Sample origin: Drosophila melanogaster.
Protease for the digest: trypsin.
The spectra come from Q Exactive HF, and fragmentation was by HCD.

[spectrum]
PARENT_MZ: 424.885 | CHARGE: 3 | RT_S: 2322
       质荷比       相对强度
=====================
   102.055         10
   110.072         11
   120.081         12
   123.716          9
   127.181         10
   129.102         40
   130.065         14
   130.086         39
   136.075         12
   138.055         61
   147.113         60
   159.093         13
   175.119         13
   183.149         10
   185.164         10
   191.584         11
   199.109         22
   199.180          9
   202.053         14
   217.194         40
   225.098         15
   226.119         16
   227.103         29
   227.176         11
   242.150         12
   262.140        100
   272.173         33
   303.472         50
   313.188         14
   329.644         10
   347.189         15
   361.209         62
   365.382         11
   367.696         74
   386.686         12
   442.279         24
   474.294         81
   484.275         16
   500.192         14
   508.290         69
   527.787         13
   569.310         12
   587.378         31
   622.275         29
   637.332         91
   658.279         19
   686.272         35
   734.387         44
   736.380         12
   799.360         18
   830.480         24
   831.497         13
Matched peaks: y1+ at 147.113, y2+ at 262.140, y3+ at 361.209, y4+ at 474.294, y5+ at 587.378, y7+ at 830.480, y8++ at 484.275, y9++ at 527.787, b5+ at 500.192, b6+ at 686.272, b7+ at 799.360, y1-H2O+ at 129.102, y1-NH3+ at 130.086, b6-CH4SO+ at 622.275, a6+ at 658.279, imm(H) at 110.072, imm(W) at 159.093
Matches:
1. AM(ox)SHGWILVDK	0.99
Mods: oxidation on M2
Monoisotopic mass: 1271.6332 Da
Share of listed intensity explained: 42%
Protein match: Phenylalanine--tRNA ligase alpha subunit (alpha-PheRS, Q9W3J5)
Location: 107-117
Organism: Drosophila melanogaster
Observed mass: 1271.633 Da